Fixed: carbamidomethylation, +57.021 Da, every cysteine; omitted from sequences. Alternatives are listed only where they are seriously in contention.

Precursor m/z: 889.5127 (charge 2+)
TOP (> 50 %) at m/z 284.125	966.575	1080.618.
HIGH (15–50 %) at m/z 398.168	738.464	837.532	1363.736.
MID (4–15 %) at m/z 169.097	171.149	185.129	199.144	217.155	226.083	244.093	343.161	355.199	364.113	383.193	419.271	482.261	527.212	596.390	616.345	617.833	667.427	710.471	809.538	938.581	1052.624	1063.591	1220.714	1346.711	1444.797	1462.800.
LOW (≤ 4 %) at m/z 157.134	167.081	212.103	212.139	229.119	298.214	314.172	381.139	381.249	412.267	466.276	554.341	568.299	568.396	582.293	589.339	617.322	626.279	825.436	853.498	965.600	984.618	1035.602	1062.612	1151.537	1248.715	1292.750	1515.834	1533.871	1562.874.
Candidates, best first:
- LAARAIAAVENPADVVVV, 99%
Modified residues: none | Molecular formula: C79H136N22O24 | Mass error: +0.6 ppm | Explained intensity: 87% | Cleavages seen: 13 of 17 | Protein's organism: Caenorhabditis elegans | Observed mass: 1777.011 Da | Peptide ends: one end was not made by the enzyme | Residues the ladder does not order: L1-A2, A3-R4, A5-I6
What each peak is: 157.134 = a2+, 169.097 = internal-PA, 185.129 = b2+, 199.144 = y2-H2O+, 212.103 = internal-NP, 217.155 = y2+, 226.083 = internal-EN-H2O, 229.119 = internal-VE, 244.093 = internal-EN, 284.125 = internal-PAD, 298.214 = y3-H2O+, 314.172 = internal-DVV, 343.161 = internal-VEN, 383.193 = internal-PADV, 398.168 = internal-NPAD, 412.267 = b4+, 419.271 = b9++, 466.276 = b5-NH3+, 482.261 = internal-PADVV, 568.396 = a6+, 589.339 = b12++, 596.390 = b6+, 616.345 = b13-NH3++, 667.427 = b7+, 710.471 = a8+, 738.464 = b8+, 809.538 = a9+, 837.532 = b9+, 938.581 = a10+, 966.575 = b10+, 1052.624 = a11+, 1062.612 = b11-H2O+, 1063.591 = b11-NH3+, 1080.618 = b11+, 1220.714 = a13+, 1248.715 = b13+, 1346.711 = b14-NH3+, 1363.736 = b14+, 1444.797 = b15-H2O+, 1462.800 = b15+

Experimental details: Derived from Caenorhabditis elegans. The protease used was chymotrypsin.